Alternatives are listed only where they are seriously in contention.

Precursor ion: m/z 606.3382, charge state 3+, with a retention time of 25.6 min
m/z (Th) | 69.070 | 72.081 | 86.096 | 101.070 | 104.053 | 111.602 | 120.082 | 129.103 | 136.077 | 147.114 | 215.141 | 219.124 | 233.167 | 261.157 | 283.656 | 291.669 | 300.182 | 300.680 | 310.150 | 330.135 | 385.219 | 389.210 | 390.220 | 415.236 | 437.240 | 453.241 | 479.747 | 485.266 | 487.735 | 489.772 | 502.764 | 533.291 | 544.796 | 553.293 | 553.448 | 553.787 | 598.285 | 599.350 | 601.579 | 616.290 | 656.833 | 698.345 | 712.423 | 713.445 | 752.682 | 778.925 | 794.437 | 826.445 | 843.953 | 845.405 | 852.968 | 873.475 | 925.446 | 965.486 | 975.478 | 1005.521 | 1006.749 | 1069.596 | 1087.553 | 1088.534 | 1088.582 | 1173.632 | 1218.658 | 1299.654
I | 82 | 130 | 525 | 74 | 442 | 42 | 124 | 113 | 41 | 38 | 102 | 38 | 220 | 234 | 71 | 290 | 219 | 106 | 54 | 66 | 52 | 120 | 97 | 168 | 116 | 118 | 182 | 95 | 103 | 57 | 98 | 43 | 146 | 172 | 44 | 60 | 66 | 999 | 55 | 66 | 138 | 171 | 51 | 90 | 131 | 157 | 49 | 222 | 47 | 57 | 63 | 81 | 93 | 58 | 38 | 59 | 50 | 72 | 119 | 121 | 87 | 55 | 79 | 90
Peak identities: y1 at 147.114 | y3 at 389.210 | y5 at 599.350 | y5(2+) at 300.182 | y6 at 712.423 | b2 at 261.157 | b7 at 873.475 | b7(2+) at 437.240 | b8(2+) at 502.764 | b9(2+) at 553.293 | b10 at 1218.658 | b13(2+) at 778.925 | y1-H2O at 129.103 | y4-NH3 at 485.266 | y5-NH3(2+) at 291.669 | y14-NH3(2+) at 843.953 | b9-H2O at 1087.553 | b9-NH3 at 1088.534 | a2 at 233.167 | internal LDR at 385.219 | internal PIQN at 453.241 | L/I immonium at 86.096 | Q immonium at 101.070 | M immonium at 104.053 | F immonium at 120.082
Putative IDs: {"LFLDRDLMTLPIQNK": "99%"}
Modified residues: none
Intensity explained: 58%
Bonds covered: 8 of 14
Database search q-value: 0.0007
From protein: Ferrochelatase (FECH, F6SY68)
Residues: 20-34
Protein's organism: Equus caballus
Neutral mass: 1815.993 Da

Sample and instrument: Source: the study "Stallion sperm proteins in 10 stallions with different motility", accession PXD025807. Derived from Equus caballus. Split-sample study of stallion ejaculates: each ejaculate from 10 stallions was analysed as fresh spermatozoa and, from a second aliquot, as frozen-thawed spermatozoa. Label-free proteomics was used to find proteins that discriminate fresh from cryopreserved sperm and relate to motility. The sample: material: spermatozoa; method: reversed-phase UHPLC, positive ESI, Q-TOF, auto MS/MS, label-free. The protein sample was treated with trypsin for digestion. How were the ions fragmented? By CID.